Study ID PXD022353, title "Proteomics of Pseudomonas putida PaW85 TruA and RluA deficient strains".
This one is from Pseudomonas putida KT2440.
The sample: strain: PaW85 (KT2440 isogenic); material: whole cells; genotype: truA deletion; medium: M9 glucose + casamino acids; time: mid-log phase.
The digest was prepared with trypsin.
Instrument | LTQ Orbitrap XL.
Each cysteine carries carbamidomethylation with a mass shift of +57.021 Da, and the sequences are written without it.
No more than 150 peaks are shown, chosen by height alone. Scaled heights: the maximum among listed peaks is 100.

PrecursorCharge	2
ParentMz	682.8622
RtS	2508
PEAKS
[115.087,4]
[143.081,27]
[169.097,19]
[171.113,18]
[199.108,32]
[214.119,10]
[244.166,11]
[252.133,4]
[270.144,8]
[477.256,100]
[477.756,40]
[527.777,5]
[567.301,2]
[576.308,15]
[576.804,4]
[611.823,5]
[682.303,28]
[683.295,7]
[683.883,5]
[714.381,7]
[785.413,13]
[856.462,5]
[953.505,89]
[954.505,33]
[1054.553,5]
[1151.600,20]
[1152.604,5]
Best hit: AAAPTPAASQSPAPK
Conf.: very strong
Alternatives: none
Share of listed intensity explained: 92%
Backbone bonds with an ion: 8 of 14
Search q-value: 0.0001
Measured neutral mass: 1363.710 Da
Peak identities:
115.087  a2
143.081  b2
169.097  internal-AP
171.113  internal-PT-CO
199.108  internal-PT
214.119  b3
244.166  y2
252.133  internal-APT-H2O
270.144  internal-APT
477.256  y10^2
477.756  y10^2 M+1
527.777  y11^2
567.301  y12-H2O^2
576.308  y12^2
576.804  y12^2 M+1
611.823  y13^2
714.381  y7
785.413  y8
856.462  y9
953.505  y10
954.505  y10 M+1
1054.553  y11
1151.600  y12
1152.604  y12 M+1